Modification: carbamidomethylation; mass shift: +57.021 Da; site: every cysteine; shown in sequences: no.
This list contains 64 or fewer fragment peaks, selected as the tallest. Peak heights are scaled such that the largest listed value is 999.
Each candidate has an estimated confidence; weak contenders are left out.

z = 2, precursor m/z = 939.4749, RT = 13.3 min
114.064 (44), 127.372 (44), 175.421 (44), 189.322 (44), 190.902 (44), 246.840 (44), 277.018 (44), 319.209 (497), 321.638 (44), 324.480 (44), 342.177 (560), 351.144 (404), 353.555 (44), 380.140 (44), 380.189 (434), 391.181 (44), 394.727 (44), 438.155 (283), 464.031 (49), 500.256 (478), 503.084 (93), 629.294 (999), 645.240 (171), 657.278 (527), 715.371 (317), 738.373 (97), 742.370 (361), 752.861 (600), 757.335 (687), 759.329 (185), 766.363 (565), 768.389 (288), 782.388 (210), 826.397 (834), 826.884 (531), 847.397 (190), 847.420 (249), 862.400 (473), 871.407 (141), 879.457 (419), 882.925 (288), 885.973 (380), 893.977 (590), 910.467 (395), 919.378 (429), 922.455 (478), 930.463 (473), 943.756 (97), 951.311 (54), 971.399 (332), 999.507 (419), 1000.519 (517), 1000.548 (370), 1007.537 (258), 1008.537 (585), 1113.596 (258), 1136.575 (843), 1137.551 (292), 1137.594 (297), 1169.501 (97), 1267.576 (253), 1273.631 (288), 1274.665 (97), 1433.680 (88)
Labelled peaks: 629.294 y5, 1136.575 y9, 826.397 y13 2+, 752.861 y12 2+, 766.363 y6, 500.256 y4, 862.400 y7-NH3, 930.463 p-H2O 2+, 879.457 y7, 999.507 b8, 742.370 b6, 882.925 y14 2+, 1273.631 y10, 1007.537 y8, 871.407 b7, 738.373 b12-NH3 2+, 1433.680 y11
Ranking:
1. LIFACHEKLHENNPR | high, 99%
Mods: only the fixed ones
Chemical formula: C82H128N26O23S
Theoretical neutral mass: 1876.9366 Da
Share of listed intensity explained: 39%
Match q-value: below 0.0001
Organism: Mus musculus
Measured neutral mass: 1876.935 Da

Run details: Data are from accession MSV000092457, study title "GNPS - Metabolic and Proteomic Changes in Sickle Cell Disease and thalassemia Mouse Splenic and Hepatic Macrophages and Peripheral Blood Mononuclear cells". The biological source of the sample is Mus musculus. Sample conditions: material: spleen macrophages; health: beta-thalassemia; genotype: Hbbth3/+ (heterozygous beta1/beta2 globin deletion). Protein digestion was performed with trypsin. The peptides were measured on timsTOF Pro 2.